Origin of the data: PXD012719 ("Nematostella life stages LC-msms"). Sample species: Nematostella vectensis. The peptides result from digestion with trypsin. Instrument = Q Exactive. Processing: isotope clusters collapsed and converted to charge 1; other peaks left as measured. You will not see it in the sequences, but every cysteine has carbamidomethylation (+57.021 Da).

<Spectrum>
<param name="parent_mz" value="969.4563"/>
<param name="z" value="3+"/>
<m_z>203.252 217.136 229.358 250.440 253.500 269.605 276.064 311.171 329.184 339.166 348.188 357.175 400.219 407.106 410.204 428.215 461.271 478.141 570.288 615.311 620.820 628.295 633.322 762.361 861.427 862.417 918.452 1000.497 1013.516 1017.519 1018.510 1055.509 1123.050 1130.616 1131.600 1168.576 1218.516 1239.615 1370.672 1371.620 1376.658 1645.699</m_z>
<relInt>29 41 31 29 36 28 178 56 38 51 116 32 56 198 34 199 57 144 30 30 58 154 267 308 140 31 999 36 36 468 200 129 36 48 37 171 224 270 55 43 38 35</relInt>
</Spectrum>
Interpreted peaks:
276.064 → int. CD
329.184 → a4
339.166 → b4-H2O
348.188 → y3
357.175 → b4
400.219 → a5
407.106 → int. MCD
410.204 → b5-H2O
428.215 → b5
461.271 → y4
478.141 → int. AMCD
615.311 → y6-H2O
628.295 → int. PTNSLD
633.322 → y6
762.361 → y7
861.427 → y8
918.452 → y9
1000.497 → y10-NH3
1017.519 → y10
1055.509 → b11
1130.616 → y11
1168.576 → b12
1239.615 → b13
1370.672 → b14
1376.658 → y13
1645.699 → b16
Peptide call: EGGLAPTNSLDIAMCDMIVGVEGDLNSK - very strong, 99%
Elemental formula: C120H200N32O45S3
Theoretical neutral mass: 2905.3507 Da
Observed mass: 2905.347 Da